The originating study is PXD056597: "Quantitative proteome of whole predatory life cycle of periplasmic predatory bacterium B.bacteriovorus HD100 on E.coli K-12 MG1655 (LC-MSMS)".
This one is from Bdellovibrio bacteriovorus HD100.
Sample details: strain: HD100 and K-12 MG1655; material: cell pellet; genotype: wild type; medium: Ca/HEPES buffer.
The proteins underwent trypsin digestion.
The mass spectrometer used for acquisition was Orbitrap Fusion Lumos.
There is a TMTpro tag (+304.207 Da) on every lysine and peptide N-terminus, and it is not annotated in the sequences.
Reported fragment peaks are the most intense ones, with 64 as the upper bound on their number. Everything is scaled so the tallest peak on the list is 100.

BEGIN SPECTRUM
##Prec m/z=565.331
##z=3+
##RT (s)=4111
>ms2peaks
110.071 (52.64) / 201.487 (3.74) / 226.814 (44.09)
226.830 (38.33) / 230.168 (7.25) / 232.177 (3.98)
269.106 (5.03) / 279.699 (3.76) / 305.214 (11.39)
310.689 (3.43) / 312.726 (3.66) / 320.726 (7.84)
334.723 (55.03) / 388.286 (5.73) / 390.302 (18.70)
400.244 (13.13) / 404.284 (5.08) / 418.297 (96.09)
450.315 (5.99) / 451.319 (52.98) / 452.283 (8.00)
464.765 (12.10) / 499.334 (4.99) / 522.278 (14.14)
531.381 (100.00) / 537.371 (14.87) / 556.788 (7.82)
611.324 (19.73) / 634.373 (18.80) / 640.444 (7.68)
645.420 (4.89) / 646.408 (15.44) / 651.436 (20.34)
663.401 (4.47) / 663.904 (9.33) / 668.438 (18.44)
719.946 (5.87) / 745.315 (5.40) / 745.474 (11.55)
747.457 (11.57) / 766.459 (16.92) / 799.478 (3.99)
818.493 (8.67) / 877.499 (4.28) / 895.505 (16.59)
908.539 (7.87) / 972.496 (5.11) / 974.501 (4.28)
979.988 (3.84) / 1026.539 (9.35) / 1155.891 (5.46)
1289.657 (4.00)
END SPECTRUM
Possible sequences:
1. LLHMEDSLK (confidence 99%)
PTMs: only the fixed ones
Matched intensity: 64%
Cleavages seen: 7 of 8
Protein: Chaperone protein ClpB (clpB, Q6MIV0)
Taxon: Bdellovibrio bacteriovorus
Ion assignments: 451.319 is y1 | 651.436 is y3 | 766.459 is y4 | 895.505 is y5 | 1026.539 is y6 | 418.297 is b1 | 531.381 is b2 | 668.438 is b3 | 334.723 is b3++ | 799.478 is b4 | 400.244 is b4++ | 464.765 is b5++ | 522.278 is b6++ | 877.499 is y5-H2O | 556.788 is b7-H2O++ | 390.302 is a1 | 640.444 is a3 | 269.106 is internal-HM | 110.071 is immonium H | 305.214 is whole tag